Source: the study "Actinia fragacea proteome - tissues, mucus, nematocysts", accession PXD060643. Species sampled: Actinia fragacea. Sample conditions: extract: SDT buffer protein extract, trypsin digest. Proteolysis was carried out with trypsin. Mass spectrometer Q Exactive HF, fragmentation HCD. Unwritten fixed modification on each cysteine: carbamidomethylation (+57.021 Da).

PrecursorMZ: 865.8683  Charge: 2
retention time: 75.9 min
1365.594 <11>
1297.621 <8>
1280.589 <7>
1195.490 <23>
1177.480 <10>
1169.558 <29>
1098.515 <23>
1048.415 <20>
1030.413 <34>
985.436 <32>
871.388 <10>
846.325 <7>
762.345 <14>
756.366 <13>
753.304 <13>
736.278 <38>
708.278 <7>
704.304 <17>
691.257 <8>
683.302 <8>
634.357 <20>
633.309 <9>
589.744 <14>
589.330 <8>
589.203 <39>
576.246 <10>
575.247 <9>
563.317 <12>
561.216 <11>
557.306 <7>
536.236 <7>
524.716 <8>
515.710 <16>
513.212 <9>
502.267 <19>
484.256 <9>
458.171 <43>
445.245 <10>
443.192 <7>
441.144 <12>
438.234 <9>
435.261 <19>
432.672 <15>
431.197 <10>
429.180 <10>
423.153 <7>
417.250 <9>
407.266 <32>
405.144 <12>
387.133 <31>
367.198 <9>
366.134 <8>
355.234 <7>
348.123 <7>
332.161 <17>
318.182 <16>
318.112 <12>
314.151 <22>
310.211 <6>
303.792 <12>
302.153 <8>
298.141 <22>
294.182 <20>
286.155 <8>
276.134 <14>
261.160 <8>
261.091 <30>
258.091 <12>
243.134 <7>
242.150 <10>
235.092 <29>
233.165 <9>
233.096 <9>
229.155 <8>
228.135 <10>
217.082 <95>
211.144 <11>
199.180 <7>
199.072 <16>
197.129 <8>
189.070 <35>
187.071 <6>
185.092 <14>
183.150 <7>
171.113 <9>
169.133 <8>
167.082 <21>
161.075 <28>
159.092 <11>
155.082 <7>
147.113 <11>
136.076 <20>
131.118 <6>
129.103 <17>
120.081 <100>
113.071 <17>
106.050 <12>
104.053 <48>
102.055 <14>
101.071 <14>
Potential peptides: {"CPEAMFQPSFLGMES": "confident"}
PTMs: only the fixed ones
Monoisotopic mass: 1729.7150 Da
Explained intensity: 48%
Backbone bonds with an ion: 10 of 14
Explained peaks: {"y1": 106.050, "y2": 235.092, "y3": 366.134, "y4": 423.153, "y5": 536.236, "y6": 683.302, "b2": 258.091, "b3": 387.133, "b4": 458.171, "b6": 736.278, "b9": 1048.415, "b10": 1195.490, "b12": 1365.594, "y2-H2O": 217.082, "y3-H2O": 348.123, "y4-H2O": 405.144, "b7-H2O": 846.325, "b9-H2O": 1030.413, "b10-H2O": 1177.480, "a6": 708.278, "int PEA": 298.141, "int LGM": 302.153, "int PSF-H2O": 314.151, "int GME": 318.112, "int FLG": 318.182, "int PSF": 332.161, "int PEAM": 429.180, "int LGME": 431.197, "int PSFL": 445.245, "int PSFLG": 502.267, "int PEAMF": 576.246, "int PSFLGM": 633.309, "int PEAMFQ": 704.304, "Imm-Q": 101.071, "Imm-E": 102.055, "Imm-M": 104.053, "Imm-F": 120.081}